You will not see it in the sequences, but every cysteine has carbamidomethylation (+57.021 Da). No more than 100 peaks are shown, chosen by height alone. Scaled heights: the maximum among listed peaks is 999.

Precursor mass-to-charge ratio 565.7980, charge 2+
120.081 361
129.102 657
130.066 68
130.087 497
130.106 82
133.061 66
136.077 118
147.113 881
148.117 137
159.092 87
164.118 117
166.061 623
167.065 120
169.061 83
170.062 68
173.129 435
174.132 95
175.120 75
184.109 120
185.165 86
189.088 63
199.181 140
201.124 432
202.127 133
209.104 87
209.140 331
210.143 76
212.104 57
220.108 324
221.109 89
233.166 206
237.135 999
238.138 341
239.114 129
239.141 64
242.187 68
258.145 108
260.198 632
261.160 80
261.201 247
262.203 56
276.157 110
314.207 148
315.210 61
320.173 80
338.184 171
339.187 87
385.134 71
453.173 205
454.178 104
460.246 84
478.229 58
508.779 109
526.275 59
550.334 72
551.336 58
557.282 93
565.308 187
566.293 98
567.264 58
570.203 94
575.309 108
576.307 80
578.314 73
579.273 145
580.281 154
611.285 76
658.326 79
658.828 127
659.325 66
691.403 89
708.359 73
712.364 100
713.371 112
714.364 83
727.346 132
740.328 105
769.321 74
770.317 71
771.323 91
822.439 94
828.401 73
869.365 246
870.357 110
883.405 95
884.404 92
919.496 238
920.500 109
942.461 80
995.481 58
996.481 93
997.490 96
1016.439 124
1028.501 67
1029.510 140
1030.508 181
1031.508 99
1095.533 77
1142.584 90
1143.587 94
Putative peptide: NPPMISTVGSK
Confidence: 98%
Mods: none
Precursor mass error: +1.2 ppm
Intensity explained: 28%
Residues the ladder does not order: S6-S10
Peaks accounted for: 129.102 -> y1-18, 130.087 -> y1-17, 130.106 -> y1-18 isotope, 147.113 -> y1, 148.117 -> y1 isotope, 184.109 -> a2, 212.104 -> b2, 237.135 -> y5-18(2+), 258.145 -> int TVG, 460.246 -> y9(2+), 508.779 -> y10(2+), 557.282 -> parent-17(2+), 578.314 -> y6, 691.403 -> y7, 822.439 -> y8, 919.496 -> y9, 920.500 -> y9 isotope
Likely also present: VHTVLISTQHAEDIK/3 at m/z 564.31, with 260.198 -> y2, 338.184 -> b3, 550.334 -> b5, 575.309 -> y5, 712.364 -> y6, 1028.501 -> y9

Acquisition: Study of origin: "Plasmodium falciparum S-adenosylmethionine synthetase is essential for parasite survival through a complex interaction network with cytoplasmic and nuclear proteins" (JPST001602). Proteins were digested with trypsin. MS/MS fragmentation: HCD.